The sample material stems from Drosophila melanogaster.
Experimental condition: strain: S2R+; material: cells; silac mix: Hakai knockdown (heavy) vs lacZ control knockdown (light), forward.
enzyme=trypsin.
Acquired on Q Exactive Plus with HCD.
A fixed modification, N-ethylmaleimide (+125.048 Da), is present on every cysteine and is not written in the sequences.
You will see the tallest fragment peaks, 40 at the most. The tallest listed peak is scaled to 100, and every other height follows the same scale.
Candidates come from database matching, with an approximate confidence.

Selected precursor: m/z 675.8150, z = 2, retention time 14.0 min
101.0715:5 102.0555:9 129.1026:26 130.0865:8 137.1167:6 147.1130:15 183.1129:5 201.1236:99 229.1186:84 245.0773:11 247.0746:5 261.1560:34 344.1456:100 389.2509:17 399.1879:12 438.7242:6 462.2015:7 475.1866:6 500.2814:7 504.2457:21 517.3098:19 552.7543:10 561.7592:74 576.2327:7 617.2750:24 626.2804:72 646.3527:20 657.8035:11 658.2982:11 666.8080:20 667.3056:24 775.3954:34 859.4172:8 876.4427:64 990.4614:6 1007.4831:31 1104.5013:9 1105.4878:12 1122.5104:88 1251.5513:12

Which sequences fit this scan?
VEDMTEEQKNK [very high]

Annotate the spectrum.
imm(Q) at 101.0715; imm(E) at 102.0555; y1-H2O at 129.1026; y1-NH3 at 130.0865; y1 at 147.1130; a2 at 201.1236; b2 at 229.1186; ED internal at 245.0773; DM internal at 247.0746; y2 at 261.1560; b3 at 344.1456; y3 at 389.2509; y7 2+ at 438.7242; b4 at 475.1866; y4-NH3 at 500.2814; y8 2+ at 504.2457; y4 at 517.3098; y9-H2O 2+ at 552.7543; y9 2+ at 561.7592; b5 at 576.2327; y10-H2O 2+ at 617.2750; y10 2+ at 626.2804; y5 at 646.3527; p-H2O 2+ at 666.8080; p-NH3 2+ at 667.3056; y6 at 775.3954; y7-NH3 at 859.4172; y7 at 876.4427; y8-NH3 at 990.4614; y8 at 1007.4831; y9-H2O at 1104.5013; y9-NH3 at 1105.4878; y9 at 1122.5104; y10 at 1251.5513